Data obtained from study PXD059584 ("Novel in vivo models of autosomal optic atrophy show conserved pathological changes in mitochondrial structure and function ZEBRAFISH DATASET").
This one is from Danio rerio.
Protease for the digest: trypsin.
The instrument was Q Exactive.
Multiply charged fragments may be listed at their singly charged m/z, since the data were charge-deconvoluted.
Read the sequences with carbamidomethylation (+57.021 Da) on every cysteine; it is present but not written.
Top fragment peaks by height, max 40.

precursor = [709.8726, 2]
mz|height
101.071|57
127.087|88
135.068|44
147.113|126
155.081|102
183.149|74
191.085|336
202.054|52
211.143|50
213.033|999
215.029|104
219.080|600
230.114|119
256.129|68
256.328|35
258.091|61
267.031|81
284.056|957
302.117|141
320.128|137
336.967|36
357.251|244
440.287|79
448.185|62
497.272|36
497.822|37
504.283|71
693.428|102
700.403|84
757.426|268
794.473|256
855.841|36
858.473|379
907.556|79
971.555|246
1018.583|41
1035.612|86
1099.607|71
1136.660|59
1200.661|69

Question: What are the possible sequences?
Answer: M[+15.9949]ATQLTGPVM[+15.9949]PIK
Probability: 99%

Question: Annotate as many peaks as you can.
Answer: b2 (219.080), y8 (858.473), a2 (191.085), y7 (757.426), y8-64 (794.473), y9 (971.555), y3 (357.251), b3-18 (302.117), b3 (320.128), y1 (147.113), int. TQ (230.114), y7-64 (693.428), b2-64 (155.081), y10-64 (1035.612), y6 (700.403), y9-64 (907.556), y4-64 (440.287), int. PI-28 (183.149), y10 (1099.607), y4 (504.283), y11 (1200.661), b3-64 (256.129), b4 (448.185), y11-64 (1136.660), imm. Q (101.071), int. PI (211.143), b5-64 (497.272)